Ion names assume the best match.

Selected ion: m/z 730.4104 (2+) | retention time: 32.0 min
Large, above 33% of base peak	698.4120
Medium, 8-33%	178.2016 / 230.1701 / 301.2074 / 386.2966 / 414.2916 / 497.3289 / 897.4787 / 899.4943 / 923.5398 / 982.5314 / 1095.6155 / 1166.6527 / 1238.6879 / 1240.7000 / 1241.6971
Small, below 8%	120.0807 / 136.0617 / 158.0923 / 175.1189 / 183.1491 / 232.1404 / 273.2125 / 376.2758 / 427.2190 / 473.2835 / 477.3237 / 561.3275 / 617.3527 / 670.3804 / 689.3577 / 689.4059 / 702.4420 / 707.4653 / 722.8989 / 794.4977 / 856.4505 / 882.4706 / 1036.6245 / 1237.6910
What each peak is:
* 158.0923 = y1-NH3
* 175.1189 = y1
* 230.1701 = cleaved tag
* 232.1404 = y2
* 273.2125 = a1
* 301.2074 = b1
* 386.2966 = a2
* 414.2916 = b2
* 427.2190 = int PISE
* 473.2835 = y4
* 497.3289 = b3-CH4SO
* 561.3275 = b3
* 689.3577 = y6
* 698.4120 = precursor-CH4SO^2+
* 707.4653 = b5-CH4SO
* 794.4977 = b6-CH4SO
* 882.4706 = y8-NH3
* 899.4943 = y8
* 923.5398 = b7-CH4SO
* 982.5314 = y9-CH4SO
* 1036.6245 = b8-CH4SO
* 1095.6155 = y10-CH4SO
Proposed sequence: [TMT6plex]-AIM[Oxidation]PISELQGR (confident, 99%)
Chemical formula: C60[13C]4H111N16[15N]O19S | Matched intensity: 69% | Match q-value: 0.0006 | Precursor neutral mass: 1458.806 Da | Specificity: one end was not made by the enzyme | Order not shown by the fragments: P4-I5, S6-E7, L8-Q9

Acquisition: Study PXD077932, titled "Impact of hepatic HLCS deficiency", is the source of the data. Organism of origin: Mus musculus. Digest: trypsin. For these measurements the instrument was Orbitrap Fusion Lumos and fragmentation was done by HCD.